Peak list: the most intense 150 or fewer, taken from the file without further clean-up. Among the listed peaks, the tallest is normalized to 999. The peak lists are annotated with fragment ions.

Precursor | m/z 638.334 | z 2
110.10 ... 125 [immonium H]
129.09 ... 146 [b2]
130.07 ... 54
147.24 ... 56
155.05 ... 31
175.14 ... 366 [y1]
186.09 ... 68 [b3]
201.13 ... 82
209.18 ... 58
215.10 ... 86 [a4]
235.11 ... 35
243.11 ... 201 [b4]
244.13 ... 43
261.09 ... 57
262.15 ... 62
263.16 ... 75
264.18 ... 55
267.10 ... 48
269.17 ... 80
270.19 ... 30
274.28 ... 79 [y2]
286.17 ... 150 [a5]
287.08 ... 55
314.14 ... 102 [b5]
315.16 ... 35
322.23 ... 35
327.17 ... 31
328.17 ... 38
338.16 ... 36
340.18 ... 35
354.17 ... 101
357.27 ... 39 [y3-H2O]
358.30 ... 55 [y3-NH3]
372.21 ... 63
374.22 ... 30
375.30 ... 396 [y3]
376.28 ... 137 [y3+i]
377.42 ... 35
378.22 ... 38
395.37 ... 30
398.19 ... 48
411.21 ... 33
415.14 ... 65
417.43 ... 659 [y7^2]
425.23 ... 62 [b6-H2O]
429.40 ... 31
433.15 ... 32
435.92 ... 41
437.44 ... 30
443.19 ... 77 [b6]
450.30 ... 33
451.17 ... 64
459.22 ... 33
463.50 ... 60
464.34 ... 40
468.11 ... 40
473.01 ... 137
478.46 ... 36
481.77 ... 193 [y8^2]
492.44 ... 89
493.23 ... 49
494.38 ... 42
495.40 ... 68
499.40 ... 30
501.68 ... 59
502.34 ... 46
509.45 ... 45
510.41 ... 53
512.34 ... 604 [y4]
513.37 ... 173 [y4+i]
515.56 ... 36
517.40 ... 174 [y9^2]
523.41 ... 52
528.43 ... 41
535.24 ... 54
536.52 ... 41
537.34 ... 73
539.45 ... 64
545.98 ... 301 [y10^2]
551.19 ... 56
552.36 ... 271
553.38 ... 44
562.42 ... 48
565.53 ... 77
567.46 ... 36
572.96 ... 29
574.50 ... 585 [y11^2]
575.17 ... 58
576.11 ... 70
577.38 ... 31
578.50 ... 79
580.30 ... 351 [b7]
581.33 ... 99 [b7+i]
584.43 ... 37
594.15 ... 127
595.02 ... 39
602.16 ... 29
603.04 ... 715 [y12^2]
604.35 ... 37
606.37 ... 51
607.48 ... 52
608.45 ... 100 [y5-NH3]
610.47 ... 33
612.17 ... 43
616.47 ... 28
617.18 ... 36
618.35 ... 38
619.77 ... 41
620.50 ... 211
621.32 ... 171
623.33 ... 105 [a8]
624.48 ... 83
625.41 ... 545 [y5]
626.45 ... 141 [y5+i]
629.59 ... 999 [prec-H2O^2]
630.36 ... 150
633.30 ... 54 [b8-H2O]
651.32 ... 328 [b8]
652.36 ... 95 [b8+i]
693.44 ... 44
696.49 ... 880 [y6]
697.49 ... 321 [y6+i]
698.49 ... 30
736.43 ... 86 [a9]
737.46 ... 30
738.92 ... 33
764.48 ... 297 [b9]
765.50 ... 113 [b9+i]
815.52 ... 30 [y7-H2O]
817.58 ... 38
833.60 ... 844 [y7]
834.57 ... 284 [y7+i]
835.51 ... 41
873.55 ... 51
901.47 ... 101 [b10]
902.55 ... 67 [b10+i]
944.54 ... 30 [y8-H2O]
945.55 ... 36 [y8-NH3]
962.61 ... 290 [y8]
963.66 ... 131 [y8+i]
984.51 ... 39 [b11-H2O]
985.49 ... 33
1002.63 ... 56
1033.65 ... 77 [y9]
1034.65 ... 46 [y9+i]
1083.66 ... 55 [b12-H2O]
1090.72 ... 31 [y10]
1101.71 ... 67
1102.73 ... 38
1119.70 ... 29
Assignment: AGGGAEHALHTVR
How sure: 99%
Mods: none
Molecular formula: C53H86N20O17
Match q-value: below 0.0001
Species: Toxoplasma gondii
Observed mass: 1274.653 Da

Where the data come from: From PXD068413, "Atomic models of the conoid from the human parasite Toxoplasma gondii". This sample is of Toxoplasma gondii origin. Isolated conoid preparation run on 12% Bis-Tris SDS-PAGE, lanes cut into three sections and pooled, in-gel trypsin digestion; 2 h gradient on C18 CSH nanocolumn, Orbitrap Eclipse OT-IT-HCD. The sample was digested using trypsin. Data were collected on Orbitrap Eclipse. Fragment tolerance: 0.5 m/z.